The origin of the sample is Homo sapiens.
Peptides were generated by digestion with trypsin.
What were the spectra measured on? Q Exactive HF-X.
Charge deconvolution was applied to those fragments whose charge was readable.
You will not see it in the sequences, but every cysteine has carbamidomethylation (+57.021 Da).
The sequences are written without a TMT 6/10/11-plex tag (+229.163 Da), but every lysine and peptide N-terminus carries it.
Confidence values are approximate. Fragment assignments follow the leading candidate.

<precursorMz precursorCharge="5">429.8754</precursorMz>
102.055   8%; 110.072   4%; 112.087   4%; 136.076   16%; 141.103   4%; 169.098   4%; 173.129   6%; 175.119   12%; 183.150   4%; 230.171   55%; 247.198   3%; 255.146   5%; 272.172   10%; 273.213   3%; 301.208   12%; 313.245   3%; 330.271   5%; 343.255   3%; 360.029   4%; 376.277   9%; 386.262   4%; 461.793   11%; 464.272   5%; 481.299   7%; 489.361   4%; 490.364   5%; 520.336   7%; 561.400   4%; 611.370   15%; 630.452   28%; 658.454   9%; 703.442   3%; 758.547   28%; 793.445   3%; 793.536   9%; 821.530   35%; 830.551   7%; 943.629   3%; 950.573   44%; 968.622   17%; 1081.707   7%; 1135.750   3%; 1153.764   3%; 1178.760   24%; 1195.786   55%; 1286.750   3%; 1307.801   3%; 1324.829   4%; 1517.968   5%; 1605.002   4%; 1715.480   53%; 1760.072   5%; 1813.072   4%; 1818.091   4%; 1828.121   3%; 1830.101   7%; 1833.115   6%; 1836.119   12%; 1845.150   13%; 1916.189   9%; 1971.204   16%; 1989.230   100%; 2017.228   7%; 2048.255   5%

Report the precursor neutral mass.
Computed: 2144.341 Da. Method: (m/z − 1.00728) × 5.

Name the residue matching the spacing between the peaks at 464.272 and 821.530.
A residue mass of 357.258, that of lysine (K) with a TMT 6/10/11-plex tag, matches the observed gap of 357.258.

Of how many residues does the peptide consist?
The peptide has 12 residues.

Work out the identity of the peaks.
[(102.055, "immonium E"), (112.087, "immonium R-17"), (136.076, "immonium Y"), (175.119, "y1"), (230.171, "tag ion"), (255.146, "y2-17"), (272.172, "y2"), (273.213, "a1"), (301.208, "b1"), (464.272, "b2"), (611.370, "y5-17"), (793.536, "a3"), (821.530, "b3"), (950.573, "b4"), (968.622, "y6-17"), (1081.707, "y7-17"), (1178.760, "y8-17"), (1195.786, "y8"), (1307.801, "y9-17"), (1324.829, "y9"), (1517.968, "b7"), (1605.002, "b8"), (1828.121, "y11-17"), (1845.150, "y11")]

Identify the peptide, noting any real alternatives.
* AYKEPLKSLRPR [confident]

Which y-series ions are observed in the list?
y1, y2, y8, y9 and y11.

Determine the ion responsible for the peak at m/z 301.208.
m/z 301.208: b1, the first residue (A), charge 1+.

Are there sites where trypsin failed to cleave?
Count: 2. Location: after K3 and K7.